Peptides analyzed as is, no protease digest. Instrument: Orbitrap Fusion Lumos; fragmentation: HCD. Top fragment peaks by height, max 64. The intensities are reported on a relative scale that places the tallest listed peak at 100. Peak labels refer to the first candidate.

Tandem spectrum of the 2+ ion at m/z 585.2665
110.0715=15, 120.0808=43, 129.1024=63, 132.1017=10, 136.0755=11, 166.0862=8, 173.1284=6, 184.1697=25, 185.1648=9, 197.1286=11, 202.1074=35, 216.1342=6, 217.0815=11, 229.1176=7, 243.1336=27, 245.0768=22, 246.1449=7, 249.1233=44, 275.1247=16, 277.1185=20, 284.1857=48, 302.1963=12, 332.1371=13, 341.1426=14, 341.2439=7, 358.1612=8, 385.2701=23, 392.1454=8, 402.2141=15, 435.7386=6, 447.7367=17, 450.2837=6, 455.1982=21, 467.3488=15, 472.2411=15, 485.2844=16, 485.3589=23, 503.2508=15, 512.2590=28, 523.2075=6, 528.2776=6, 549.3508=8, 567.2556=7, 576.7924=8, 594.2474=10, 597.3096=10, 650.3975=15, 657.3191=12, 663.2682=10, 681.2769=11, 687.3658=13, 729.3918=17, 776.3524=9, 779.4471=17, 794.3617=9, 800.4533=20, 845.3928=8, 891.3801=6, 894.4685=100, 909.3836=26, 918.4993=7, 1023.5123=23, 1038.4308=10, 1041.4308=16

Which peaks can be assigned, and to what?
y(1)	132.1017
b(2)	275.1247
b(4)	523.2075
b(5)	594.2474
b(6)	681.2769
b(6) 2+	341.1426
b(7)	794.3617
b(8)	909.3836
b(8) 2+	455.1982
b(9)	1038.4308
y(2)-H2O	243.1336
b(3)-H2O	358.1612
b(6)-H2O	663.2682
b(6)-H2O 2+	332.1371
b(7)-H2O	776.3524
b(8)-CH4SO	845.3928
b(8)-H2O	891.3801
imm. H	110.0715

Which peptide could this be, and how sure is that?
HHTM[+15.9949]ASLDEL 95%

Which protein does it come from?
F-BAR domain only protein 2 (FCHO2, Q0JRZ9), residues 368 to 377.